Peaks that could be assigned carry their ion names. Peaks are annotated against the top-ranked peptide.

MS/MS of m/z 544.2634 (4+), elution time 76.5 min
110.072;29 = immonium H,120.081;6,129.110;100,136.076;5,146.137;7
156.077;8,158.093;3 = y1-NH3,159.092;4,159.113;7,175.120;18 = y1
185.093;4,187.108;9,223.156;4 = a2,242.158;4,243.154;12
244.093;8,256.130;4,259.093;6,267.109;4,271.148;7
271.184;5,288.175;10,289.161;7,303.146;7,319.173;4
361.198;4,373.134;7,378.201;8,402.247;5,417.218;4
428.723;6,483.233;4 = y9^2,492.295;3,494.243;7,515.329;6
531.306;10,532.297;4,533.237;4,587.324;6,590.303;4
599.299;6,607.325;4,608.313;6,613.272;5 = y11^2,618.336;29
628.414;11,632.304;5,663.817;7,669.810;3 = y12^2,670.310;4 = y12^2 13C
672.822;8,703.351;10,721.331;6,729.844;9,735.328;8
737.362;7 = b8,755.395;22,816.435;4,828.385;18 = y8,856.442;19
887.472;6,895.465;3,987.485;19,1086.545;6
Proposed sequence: HILDGGSGVIMEHPGEESPGR [90%]
Mods: none
Theoretical neutral mass: 2173.0222 Da
Backbone bonds with an ion: 6 of 20
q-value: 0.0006
Protein match: Protein FAM171B (FAM171B, Q6P995)
Location: 762-782
Organism: Homo sapiens
Measured neutral mass: 2173.024 Da

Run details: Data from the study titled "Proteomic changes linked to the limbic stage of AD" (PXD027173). This sample is of Homo sapiens origin. Protease for the digest: trypsin. Instrument: Q Exactive HF; fragmentation: HCD.